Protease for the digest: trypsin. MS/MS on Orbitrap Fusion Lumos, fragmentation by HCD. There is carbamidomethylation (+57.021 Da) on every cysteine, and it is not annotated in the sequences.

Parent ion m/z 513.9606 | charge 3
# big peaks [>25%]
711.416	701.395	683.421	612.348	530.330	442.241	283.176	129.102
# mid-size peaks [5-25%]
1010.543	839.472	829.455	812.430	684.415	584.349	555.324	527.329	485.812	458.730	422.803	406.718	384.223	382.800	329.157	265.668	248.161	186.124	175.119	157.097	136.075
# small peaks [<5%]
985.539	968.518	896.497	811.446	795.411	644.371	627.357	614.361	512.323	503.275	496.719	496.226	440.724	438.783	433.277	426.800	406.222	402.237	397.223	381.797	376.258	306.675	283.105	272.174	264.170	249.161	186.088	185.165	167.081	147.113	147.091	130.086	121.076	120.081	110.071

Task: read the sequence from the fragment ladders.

For the precursor at m/z 513.9606 in charge state 3+, the neutral mass is 1538.860 Da.

y ions read from the C-terminal end; the starting point is water plus a proton (19.018):
y1 147.113: +128.095 = K
y2 248.161: +101.048 = T
y3 376.258: +128.097 = K
y4 433.277: +57.019 = G
y5 530.330: +97.053 = P
y6 644.371: +114.041 = N
y7 701.395: +57.024 = G
y8 829.455: +128.060 = Q
y ion 985.539: +156.084 = a gap that fits R, or G + V (order open)
MH+ - last y ion: 554.33 = a stretch of undetermined residues

b-ion series, N-terminus onward, starting at 1.007 (a proton):
b ion 329.157: +328.150 = a stretch of undetermined residues
b ion 442.241: +113.084 = L/I
b ion 555.324: +113.083 = L/I
b ion 612.348: +57.024 = G
b ion 711.416: +99.068 = V
b ion 839.472: +128.056 = Q
b ion 896.497: +57.025 = G
b ion 1010.543: +114.046 = N

These singly charged ions give only part of the sequence: {328.150}LLGVQGNPGKTK. L is written for L/I.

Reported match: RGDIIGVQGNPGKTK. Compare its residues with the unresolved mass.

RGD accounts for the 328.150 gap (calc. 328.150).
Calculated mass 1538.853 Da; observed 1538.860 Da.

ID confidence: very high
Annotation:
ion	m/z
y1-18	129.102
y1-17	130.086
y1	147.113
int. GV	157.097
int. QG	186.088
int. GK	186.124
y2	248.161
y5(2+)	265.668
int. PGK	283.176
b6(2+)	306.675
b3	329.157
y3	376.258
int. PGKT	384.223
int. NPGK	397.223
y8-18(2+)	406.222
y8-17(2+)	406.718
y4	433.277
b4	442.241
y5-18	512.323
a5	527.329
y5	530.330
b5	555.324
a6	584.349
b6	612.348
y6	644.371
a7	683.421
y7	701.395
b7	711.416
y8-18	811.446
y8-17	812.430
y8	829.455
b8	839.472
b9	896.497
y10-17	968.518
y10	985.539
b10	1010.543